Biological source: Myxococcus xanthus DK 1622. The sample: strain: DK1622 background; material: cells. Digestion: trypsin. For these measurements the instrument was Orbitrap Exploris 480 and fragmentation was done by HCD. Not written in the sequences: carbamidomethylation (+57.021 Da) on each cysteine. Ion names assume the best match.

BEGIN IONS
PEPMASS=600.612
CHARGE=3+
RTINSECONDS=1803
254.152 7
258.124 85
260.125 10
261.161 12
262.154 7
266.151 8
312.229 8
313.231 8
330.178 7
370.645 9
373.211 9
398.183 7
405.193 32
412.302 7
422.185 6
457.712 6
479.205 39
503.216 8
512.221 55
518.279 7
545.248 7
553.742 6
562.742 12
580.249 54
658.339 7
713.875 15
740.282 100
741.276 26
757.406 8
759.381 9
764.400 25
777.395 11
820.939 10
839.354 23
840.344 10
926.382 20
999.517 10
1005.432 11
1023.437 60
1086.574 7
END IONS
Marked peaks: y2 +SR 262.15 | y3 +C 422.19 | y4 +G 479.21 | y5 +T 580.25 | y6 +C 740.28 | y6++ 370.65 | y7 +V 839.35 | y8 +S 926.38 | y9 +P 1023.44 | y9++ 512.22 | y10++ +T 562.74 | b2 +AW 258.12 | b3 +F 405.19 | b4 +L 518.28 | b7 +SAT 777.40 | y9-H2O 1005.43 | y9-H2O++ 503.22 | y10-H2O++ 553.74 | b6-H2O 658.34 | b7-H2O 759.38 | SAT internal 260.13 | FL internal 261.16 | LSAT internal 373.21
Likeliest peptide: AWFLSATPSVCTGCSR
Match probability: 0.99
Calculated monoisotopic mass: 1798.8131 Da; Intensity explained: 77%; Backbone bonds with an ion: 12 of 15; Organism: Myxococcus xanthus; Neutral mass: 1798.814 Da; Stretches of unproven order: A1-W2, S5-A6, S15-R16